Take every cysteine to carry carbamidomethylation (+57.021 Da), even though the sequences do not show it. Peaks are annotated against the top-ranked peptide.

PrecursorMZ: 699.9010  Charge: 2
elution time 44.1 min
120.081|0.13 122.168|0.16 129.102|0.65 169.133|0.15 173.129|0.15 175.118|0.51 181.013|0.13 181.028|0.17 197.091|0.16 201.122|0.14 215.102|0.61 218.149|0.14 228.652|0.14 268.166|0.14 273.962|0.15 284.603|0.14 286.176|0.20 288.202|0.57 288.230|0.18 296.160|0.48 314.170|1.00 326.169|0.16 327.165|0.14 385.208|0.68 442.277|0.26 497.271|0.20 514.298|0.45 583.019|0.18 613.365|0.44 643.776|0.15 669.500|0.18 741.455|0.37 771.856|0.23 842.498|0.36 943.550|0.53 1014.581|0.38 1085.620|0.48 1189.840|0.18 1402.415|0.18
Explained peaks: y1 +R 175.118, y2 +I 288.202, y4 +PE 514.298, y5 +V 613.365, y6 +K 741.455, y7 +T 842.498, y8 +T 943.550, y9 +A 1014.581, y10 +A 1085.620, b2 +[Acetyl]-AT 215.102, b3 +V 314.170, b4 +A 385.208, y4-NH3 497.271, b2-H2O 197.091, b3-H2O 296.160, a3 286.176, internal-TV-CO 173.129, internal-TV 201.122, internal-VPE 326.169
Matches:
1. [Acetyl]-ATVAATTKVPEIR (confidence 0.99)
Molecular formula: C61H107N17O20; Calculated monoisotopic mass: 1397.7878 Da; Mass error: -0.3 ppm; Explained intensity: 67%; Species: Mus musculus; Observed mass: 1397.787 Da; Residues whose order the peaks leave open: A1-T2, P10-E11

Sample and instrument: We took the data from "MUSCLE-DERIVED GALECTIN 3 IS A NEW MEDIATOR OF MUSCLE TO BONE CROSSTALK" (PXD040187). The biological material was derived from Mus musculus. Proteins were proteolysed with trypsin. The instrument was Q Exactive.